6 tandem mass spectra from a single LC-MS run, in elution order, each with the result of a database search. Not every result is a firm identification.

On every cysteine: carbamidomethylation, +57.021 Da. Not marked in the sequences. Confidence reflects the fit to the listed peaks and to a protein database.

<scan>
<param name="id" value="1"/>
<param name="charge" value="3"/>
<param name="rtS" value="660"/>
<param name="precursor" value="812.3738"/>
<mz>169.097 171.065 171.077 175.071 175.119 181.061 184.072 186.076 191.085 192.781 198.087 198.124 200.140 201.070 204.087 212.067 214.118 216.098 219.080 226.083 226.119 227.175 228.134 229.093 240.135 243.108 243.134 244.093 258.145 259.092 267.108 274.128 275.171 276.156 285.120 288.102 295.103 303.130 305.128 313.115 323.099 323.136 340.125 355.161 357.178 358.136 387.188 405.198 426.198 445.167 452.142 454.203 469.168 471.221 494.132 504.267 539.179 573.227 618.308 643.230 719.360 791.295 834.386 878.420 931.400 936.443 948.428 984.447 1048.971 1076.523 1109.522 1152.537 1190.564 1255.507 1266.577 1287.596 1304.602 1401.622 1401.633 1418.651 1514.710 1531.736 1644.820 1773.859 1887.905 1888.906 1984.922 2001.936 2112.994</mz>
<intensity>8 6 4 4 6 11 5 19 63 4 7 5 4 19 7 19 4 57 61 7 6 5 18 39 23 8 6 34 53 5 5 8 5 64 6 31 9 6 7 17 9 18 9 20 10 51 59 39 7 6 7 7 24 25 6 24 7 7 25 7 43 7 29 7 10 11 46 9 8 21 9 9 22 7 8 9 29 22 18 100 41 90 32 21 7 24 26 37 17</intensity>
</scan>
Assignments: [(276.156, "y2"), (405.198, "y3"), (504.267, "y4"), (618.308, "y5"), (719.360, "y6"), (834.386, "y7"), (948.428, "y8"), (1076.523, "y9"), (1190.564, "y10"), (1304.602, "y11"), (1418.651, "y12"), (1531.736, "y13"), (1644.820, "y14"), (1773.859, "y15"), (1887.905, "y16"), (2001.936, "y17"), (1152.537, "y20²⁺"), (219.080, "b2"), (791.295, "b7"), (258.145, "y2-H2O"), (387.188, "y3-H2O"), (931.400, "y8-NH3"), (1401.622, "y12-NH3"), (1514.710, "y13-NH3"), (1984.922, "y17-NH3"), (2112.994, "y18-NH3"), (201.070, "b2-H2O"), (288.102, "b3-H2O"), (191.085, "a2"), (175.071, "SS internal"), (198.087, "SQ-H2O internal"), (200.140, "IN-CO internal"), (214.118, "NV internal"), (216.098, "SQ internal"), (226.083, "NE-H2O internal"), (227.175, "II internal"), (228.134, "IN internal"), (229.093, "NN internal"), (243.108, "QN internal"), (243.134, "EI internal"), (244.093, "NE internal"), (259.092, "EE internal"), (285.120, "SSQ-H2O internal"), (303.130, "SSQ internal"), (340.125, "NNE-H2O internal"), (357.178, "NEI internal"), (358.136, "NNE internal"), (445.167, "NDTN internal"), (471.221, "NNEI internal")]
Peptide candidates: {"MSSQNNEIINNNKNDTNVEEK": "99%"}
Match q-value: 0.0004
Source protein: Ubiquitin-like protein, putative (PF3D7_0922100, Q8I2T2)
Taxon: Plasmodium falciparum

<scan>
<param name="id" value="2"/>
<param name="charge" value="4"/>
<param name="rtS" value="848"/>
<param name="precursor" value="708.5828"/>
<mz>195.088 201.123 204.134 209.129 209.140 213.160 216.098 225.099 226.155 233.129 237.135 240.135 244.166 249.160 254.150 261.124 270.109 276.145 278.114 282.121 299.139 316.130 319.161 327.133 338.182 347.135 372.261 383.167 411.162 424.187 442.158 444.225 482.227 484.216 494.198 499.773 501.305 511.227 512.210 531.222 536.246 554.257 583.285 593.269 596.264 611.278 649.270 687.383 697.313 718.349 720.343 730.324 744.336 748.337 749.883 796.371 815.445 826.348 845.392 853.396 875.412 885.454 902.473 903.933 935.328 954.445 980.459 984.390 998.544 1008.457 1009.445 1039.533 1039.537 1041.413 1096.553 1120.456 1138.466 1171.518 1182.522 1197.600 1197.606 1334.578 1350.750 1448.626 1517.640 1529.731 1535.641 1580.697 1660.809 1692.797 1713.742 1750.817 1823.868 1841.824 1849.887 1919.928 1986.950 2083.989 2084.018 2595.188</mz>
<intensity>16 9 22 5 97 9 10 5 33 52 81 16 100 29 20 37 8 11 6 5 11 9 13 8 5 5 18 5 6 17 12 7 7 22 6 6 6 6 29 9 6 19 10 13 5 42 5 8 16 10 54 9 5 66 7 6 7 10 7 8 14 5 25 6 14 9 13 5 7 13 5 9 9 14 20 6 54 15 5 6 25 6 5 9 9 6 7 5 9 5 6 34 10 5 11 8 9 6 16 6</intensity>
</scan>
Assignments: [(244.166, "y2"), (372.261, "y3"), (501.305, "y4"), (687.383, "y5"), (815.445, "y6"), (902.473, "y7"), (1039.533, "y8"), (1096.553, "y9"), (1197.600, "y10"), (1660.809, "y14"), (1823.868, "y15"), (1986.950, "y16"), (2083.989, "y17"), (2595.188, "y22"), (237.135, "b2"), (338.182, "b3"), (554.257, "b5"), (611.278, "b6"), (748.337, "b7"), (845.392, "b8"), (1008.457, "b9"), (1171.518, "b10"), (1334.578, "b11"), (1448.626, "b12"), (226.155, "y2-H2O"), (885.454, "y7-NH3"), (903.933, "y15-NH3²⁺"), (536.246, "b5-H2O"), (593.269, "b6-H2O"), (730.324, "b7-H2O"), (1517.640, "b13-H2O"), (209.140, "a2"), (583.285, "a6"), (720.343, "a7"), (980.459, "a9"), (195.088, "GH internal"), (201.123, "VT internal"), (216.098, "SQ internal"), (225.099, "HS internal"), (233.129, "PY-CO internal"), (261.124, "PY internal"), (278.114, "YN internal"), (282.121, "GHS internal"), (299.139, "YY-CO internal"), (316.130, "WE internal"), (327.133, "YY internal"), (383.167, "TGHS internal"), (411.162, "TDGH internal"), (424.187, "PYY internal"), (444.225, "WEK internal"), (531.222, "SQWE internal")]
Peptide candidates: {"HVTTDGHPYYYNSVTGHSQWEKPK": "99%"}
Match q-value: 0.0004
Source protein: RNA-binding protein, putative (PF3D7_0823200, Q8IB66)
Taxon: Plasmodium falciparum

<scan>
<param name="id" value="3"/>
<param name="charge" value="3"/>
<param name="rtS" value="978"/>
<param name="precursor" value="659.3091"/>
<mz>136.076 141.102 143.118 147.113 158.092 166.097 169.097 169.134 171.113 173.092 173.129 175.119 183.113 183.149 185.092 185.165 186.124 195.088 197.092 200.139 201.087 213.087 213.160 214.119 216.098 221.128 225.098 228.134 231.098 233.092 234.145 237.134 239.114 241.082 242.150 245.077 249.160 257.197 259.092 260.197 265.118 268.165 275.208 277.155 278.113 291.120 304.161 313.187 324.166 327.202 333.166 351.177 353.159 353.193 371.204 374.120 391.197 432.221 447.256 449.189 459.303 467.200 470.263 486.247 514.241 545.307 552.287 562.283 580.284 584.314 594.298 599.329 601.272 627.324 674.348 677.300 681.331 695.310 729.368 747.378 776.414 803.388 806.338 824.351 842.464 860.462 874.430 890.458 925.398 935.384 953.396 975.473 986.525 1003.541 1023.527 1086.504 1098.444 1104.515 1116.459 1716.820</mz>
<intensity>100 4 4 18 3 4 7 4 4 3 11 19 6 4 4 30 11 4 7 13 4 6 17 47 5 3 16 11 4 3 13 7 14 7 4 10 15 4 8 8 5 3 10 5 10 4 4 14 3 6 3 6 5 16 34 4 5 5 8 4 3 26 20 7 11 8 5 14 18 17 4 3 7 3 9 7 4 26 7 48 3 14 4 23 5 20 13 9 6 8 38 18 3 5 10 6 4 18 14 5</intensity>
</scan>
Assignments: [(147.113, "y1"), (234.145, "y2"), (371.204, "y3"), (584.314, "y5"), (747.378, "y6"), (860.462, "y7"), (1023.527, "y8"), (239.114, "b2"), (353.159, "b3"), (467.200, "b4"), (580.284, "b5"), (695.310, "b6"), (824.351, "b7"), (953.396, "b8"), (1116.459, "b9"), (353.193, "y3-H2O"), (729.368, "y6-H2O"), (803.388, "y13-H2O²⁺"), (449.189, "b4-H2O"), (225.098, "b4-H2O²⁺"), (677.300, "b6-H2O"), (806.338, "b7-H2O"), (935.384, "b8-H2O"), (1098.444, "b9-H2O"), (552.287, "a5"), (925.398, "a8"), (186.124, "NV-CO internal"), (200.139, "NL-CO internal"), (214.119, "NV internal"), (216.098, "TN internal"), (228.134, "NL internal"), (231.098, "EE-CO internal"), (237.134, "VH internal"), (241.082, "EE-H2O internal"), (245.077, "DE internal"), (249.160, "YI-CO internal"), (259.092, "EE internal"), (277.155, "YI internal"), (278.113, "YN internal"), (324.166, "VHS internal"), (351.177, "NVH internal"), (374.120, "DEE internal"), (391.197, "IYN internal"), (514.241, "YNVH internal"), (136.076, "immonium Y")]
Peptide candidates: {"HTNNLDEEYIYNVHSK": "99%"}
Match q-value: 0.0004
Source protein: Uncharacterized protein (PF3D7_1006700, Q8IJX4)
Taxon: Plasmodium falciparum

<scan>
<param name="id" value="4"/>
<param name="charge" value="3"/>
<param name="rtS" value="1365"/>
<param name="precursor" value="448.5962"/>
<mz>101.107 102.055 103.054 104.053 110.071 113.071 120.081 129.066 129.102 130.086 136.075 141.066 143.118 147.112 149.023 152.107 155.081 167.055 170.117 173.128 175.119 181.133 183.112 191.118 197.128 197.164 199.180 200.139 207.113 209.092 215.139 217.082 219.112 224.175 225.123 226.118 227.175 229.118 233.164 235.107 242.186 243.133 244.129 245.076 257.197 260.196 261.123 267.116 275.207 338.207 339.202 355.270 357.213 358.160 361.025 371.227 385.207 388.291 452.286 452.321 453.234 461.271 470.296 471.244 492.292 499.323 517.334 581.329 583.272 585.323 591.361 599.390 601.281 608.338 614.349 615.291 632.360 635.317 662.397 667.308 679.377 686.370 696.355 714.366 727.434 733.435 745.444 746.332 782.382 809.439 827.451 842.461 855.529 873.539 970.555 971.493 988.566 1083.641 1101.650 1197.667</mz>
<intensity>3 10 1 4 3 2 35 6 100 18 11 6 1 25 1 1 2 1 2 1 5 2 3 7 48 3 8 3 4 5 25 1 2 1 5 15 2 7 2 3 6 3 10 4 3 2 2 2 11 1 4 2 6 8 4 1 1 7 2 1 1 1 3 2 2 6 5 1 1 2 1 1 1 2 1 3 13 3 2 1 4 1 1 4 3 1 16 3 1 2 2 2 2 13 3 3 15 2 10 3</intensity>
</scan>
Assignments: none made
Peptide candidates: no reliable match
Part of the spectrum fits: ELLDKLDELKK/3 at m/z 448.60, with y1 147.112, b2 243.133, y2 275.207, y3 388.291, b4 471.244, y4 517.334, y5 632.360, y6 745.444, b7 827.451, y7 873.539, y8 988.566, y9 1101.650, b10 1197.667

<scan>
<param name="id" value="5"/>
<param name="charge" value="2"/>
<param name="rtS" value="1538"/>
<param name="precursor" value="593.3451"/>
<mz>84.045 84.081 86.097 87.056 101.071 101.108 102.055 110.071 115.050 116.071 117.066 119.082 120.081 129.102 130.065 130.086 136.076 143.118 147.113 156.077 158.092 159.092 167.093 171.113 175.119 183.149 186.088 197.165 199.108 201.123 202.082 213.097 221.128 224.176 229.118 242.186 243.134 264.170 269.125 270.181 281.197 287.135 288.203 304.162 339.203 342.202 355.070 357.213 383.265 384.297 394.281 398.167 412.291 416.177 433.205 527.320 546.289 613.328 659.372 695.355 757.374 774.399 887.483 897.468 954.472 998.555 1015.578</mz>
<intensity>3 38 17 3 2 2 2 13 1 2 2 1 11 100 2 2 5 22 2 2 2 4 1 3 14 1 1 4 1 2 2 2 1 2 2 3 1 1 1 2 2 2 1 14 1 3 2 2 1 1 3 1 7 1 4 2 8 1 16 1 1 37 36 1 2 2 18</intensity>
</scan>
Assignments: [(175.119, "y1"), (304.162, "y2"), (433.205, "y3"), (546.289, "y4"), (659.372, "y5"), (774.399, "y6"), (887.483, "y7"), (1015.578, "y8"), (171.113, "b2"), (412.291, "b4"), (527.320, "b5"), (158.092, "y1-NH3"), (287.135, "y2-NH3"), (416.177, "y3-NH3"), (757.374, "y6-NH3"), (998.555, "y8-NH3"), (281.197, "b3-H2O"), (394.281, "b4-H2O"), (143.118, "a2"), (384.297, "a4"), (201.123, "LD-CO internal"), (229.118, "LD internal"), (242.186, "IK internal"), (243.134, "IE internal"), (342.202, "LDI internal"), (357.213, "KLD internal"), (84.045, "immonium E-H2O"), (84.081, "immonium K-NH3"), (86.097, "immonium L/I"), (101.108, "immonium K"), (102.055, "immonium E")]
Peptide candidates: {"GIKLDIIEER": "99%"}
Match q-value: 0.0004
Source protein: 40S ribosomal protein S4 (PF3D7_1105400, Q8IIU8)
Taxon: Plasmodium falciparum

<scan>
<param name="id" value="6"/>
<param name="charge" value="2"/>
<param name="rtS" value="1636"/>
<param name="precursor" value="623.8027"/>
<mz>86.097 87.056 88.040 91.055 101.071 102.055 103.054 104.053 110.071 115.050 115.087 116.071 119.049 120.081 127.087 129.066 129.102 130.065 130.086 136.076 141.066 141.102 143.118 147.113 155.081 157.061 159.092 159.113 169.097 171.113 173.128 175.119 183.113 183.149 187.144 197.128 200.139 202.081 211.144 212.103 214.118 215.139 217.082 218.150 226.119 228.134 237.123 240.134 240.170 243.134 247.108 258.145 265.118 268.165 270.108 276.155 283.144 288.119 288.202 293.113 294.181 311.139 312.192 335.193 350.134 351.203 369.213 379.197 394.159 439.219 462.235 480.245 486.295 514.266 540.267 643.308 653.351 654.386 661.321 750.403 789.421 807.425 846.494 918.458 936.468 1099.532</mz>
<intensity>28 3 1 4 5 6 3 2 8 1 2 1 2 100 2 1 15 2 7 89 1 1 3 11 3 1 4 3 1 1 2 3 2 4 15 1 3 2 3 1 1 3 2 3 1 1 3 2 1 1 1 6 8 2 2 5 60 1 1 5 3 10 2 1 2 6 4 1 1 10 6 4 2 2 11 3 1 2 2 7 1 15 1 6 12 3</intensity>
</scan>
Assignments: [(147.113, "y1"), (276.155, "y2"), (439.219, "y3"), (540.267, "y4"), (653.351, "y5"), (750.403, "y6"), (807.425, "y7"), (936.468, "y8"), (1099.532, "y9"), (311.139, "b2"), (129.102, "y1-H2O"), (130.086, "y1-NH3"), (258.145, "y2-H2O"), (789.421, "y7-H2O"), (918.458, "y8-H2O"), (283.144, "a2"), (127.087, "GP-CO internal"), (155.081, "GP internal"), (183.149, "PL-CO internal"), (187.144, "LT-CO internal"), (197.128, "LT-H2O internal"), (211.144, "PL internal"), (215.139, "LT internal"), (237.123, "TY-CO internal"), (247.108, "TY-H2O internal"), (265.118, "TY internal"), (268.165, "GPL internal"), (293.113, "YE internal"), (294.181, "PLT-H2O internal"), (312.192, "PLT internal"), (350.134, "YEG internal"), (369.213, "GPLT internal"), (394.159, "TYE internal"), (86.097, "immonium L/I"), (102.055, "immonium E"), (120.081, "immonium F"), (136.076, "immonium Y")]
Peptide candidates: {"FYEGPLTYEK": "99%"}
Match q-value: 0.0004

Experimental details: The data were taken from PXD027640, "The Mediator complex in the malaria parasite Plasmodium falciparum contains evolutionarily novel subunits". Source organism: Plasmodium falciparum 3D7. The sample: strain: 3D7; genotype: PfMed31 HA-tagged; treatment: bait: PfMed31-HA. The peptides result from digestion with trypsin. MS instrument: Q Exactive.